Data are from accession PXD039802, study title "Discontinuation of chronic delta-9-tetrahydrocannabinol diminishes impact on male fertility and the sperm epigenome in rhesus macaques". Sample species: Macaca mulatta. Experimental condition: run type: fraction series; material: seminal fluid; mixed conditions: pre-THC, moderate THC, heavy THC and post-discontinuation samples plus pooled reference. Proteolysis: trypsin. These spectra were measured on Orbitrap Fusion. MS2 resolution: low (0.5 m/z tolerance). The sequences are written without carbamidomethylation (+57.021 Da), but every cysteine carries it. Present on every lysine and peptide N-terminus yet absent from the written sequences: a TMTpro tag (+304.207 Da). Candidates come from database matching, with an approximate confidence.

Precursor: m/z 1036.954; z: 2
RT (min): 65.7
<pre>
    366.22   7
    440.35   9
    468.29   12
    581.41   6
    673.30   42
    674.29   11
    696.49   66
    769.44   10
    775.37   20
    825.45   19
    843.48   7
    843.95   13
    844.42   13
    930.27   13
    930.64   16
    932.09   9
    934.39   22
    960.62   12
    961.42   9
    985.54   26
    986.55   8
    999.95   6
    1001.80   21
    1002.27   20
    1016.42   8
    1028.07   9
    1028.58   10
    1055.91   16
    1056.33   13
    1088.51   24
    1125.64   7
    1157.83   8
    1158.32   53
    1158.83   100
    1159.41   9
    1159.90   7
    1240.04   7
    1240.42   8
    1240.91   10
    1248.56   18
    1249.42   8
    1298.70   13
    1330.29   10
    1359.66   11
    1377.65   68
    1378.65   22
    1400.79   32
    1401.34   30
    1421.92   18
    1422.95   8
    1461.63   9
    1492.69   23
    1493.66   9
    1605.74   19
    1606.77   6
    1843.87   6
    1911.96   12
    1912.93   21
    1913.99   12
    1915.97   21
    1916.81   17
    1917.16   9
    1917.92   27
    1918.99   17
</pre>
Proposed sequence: YIDECPSEYYNCR (confidence 99%)
Modified residues: only the fixed ones
Elemental formula: C83[13C]7H130N20[15N]2O30S2
Bonds covered: 7 of 12
Precursor neutral mass: 2071.893 Da
Peptide ends: one end was not made by the enzyme
Assigned peaks:
1377.65	y10
696.49	b3
985.54	b5
1088.51	y8
1492.69	y11
1378.65	y10 isotope
775.37	y5
1605.74	y12
825.45	b4
1248.56	y9
1298.70	b8
468.29	b1
1359.66	y10-H2O
440.35	a1
1493.66	y11 isotope
1028.07	prec-H2O++
1461.63	b9
986.55	b5 isotope
1249.42	y9 isotope
581.41	b2